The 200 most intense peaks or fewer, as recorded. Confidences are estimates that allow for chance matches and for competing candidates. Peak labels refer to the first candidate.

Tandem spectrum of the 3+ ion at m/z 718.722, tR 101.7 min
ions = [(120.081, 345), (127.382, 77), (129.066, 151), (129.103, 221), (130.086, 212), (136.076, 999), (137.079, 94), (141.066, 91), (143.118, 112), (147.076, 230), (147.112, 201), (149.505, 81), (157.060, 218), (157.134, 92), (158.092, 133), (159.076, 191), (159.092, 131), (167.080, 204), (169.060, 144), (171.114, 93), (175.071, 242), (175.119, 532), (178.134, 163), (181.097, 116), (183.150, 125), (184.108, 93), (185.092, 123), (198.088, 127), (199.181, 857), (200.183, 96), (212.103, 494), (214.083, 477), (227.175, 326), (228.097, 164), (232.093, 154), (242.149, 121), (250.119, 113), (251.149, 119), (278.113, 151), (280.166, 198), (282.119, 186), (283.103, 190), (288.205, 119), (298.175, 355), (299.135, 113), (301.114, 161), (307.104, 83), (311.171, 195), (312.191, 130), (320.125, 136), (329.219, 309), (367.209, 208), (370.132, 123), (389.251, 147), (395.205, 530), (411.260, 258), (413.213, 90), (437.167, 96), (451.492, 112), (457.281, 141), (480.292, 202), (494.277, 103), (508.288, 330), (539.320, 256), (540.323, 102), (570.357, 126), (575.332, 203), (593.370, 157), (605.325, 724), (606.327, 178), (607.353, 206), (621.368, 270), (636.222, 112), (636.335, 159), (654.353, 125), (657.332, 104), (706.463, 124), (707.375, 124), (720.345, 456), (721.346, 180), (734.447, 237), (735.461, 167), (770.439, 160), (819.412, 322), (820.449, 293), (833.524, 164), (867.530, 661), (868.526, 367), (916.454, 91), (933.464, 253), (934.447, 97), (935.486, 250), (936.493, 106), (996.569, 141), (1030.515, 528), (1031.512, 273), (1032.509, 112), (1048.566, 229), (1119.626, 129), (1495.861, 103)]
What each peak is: y1 +R = 175.119, y2 +L = 288.205, y3 +T = 389.251, y5 +SE = 605.325, y6 +D = 720.345, y7 +V = 819.412, y8 +N = 933.464, y9 +P = 1030.515, b2 +LI = 227.175, b6 = 621.368, b7 +I = 734.447, b8 +V = 833.524, y1-NH3 = 158.092, a2 = 199.181, a7 = 706.463, internal-SGH = 282.119, internal-PNV = 311.171, internal-LSGH = 395.205, imm. Y = 136.076, imm. Y 13C = 137.079, a2 13C = 200.183, y5 13C = 606.327, y6 13C = 721.346, y9 13C = 1031.512, y9 13C2 = 1032.509
Proposed peptide: LILSGHIVYQPNVDSETLR (0.99)
Elemental formula: C96H156N26O30 | Calculated mass: 2153.1481 Da | Intensity explained: 38% | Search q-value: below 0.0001 | Protein: Cation efflux protein (PMI3521, B4EWB4) | Precursor neutral mass: 2153.144 Da

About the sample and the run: The study's record names Candida albicans and Proteus mirabilis HI4320. The sample: strain: HI4320; medium: KBM cell culture medium; treatment: none (unconditioned medium); time: 5 h. Digested with trypsin. Spectra were acquired on Q Exactive HF.